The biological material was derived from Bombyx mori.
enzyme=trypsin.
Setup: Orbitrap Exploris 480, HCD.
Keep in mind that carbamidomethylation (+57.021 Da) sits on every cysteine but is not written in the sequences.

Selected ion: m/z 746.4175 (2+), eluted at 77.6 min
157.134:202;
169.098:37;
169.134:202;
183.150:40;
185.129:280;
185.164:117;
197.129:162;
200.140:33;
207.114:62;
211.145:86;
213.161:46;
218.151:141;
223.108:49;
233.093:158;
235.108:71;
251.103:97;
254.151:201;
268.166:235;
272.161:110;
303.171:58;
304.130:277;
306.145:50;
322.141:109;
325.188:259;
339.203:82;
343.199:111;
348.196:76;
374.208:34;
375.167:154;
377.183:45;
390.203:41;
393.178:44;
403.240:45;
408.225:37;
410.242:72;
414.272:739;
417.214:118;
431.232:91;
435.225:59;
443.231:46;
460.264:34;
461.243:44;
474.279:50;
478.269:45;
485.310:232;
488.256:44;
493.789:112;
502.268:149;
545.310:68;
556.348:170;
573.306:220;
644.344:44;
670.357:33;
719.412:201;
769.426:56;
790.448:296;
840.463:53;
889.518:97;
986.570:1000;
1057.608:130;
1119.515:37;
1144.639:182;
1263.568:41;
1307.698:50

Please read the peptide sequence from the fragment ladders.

With m/z 746.4175 and charge 2+, the precursor has a neutral mass of 1490.820 Da.

y series (read from the C-terminus; start 19.018, water plus a proton):
y2 218.151: +199.133 = tentatively A + K, order unknown
y4 414.272: +196.121 = tentatively P + V, order unknown
y5 485.310: +71.038 = A
y6 556.348: +71.038 = A
y7 719.412: +163.064 = Y
y8 790.448: +71.036 = A
y9 889.518: +99.070 = V
y10 986.570: +97.052 = P
y11 1057.608: +71.038 = A
y12 1144.639: +87.031 = S
y13 1307.698: +163.059 = Y
How far from the last y ion to MH+? 184.13 = tentatively A + L/I, order unknown

b ladder (N-terminus first), start = proton (1.007):
b2 185.129: +184.122 = tentatively A + L/I, order unknown
b3 348.196: +163.067 = Y
b4 435.225: +87.029 = S

So far the sequence reads [184.122]YSAPVAYAA[196.121][199.133], with masses in place of the unread parts.

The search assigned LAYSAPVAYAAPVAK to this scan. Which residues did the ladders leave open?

184.122: LA, 184.121 by calculation
196.121: PV, 196.121 by calculation
199.133: AK, 199.132 by calculation
Its calculated mass is 1490.813 Da, and the precursor gives 1490.820.

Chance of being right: 0.99
Ion assignments:
ion	m/z
y2	218.151
y4	414.272
y5	485.310
y6	556.348
y7	719.412
y8	790.448
y9	889.518
y10	986.570
y10(2+)	493.789
y11	1057.608
y12	1144.639
y13	1307.698
b2	185.129
b3	348.196
b4	435.225
y2-H2O	200.140
b4-H2O	417.214
b5-H2O	488.256
a2	157.134
int. AP	169.098
int. PV-CO	169.134
int. PV	197.129
int. AY-CO	207.114
int. YS-CO	223.108
int. YS-H2O	233.093
int. AY	235.108
int. YS	251.103
int. APV	268.166
int. AYS-H2O	304.130
int. AYA	306.145
int. AYS	322.141
int. APVA	339.203
int. AYAA	377.183
int. AYSA	393.178
int. PVAY	431.232
int. PVAYA	502.268
int. PVAYAA	573.306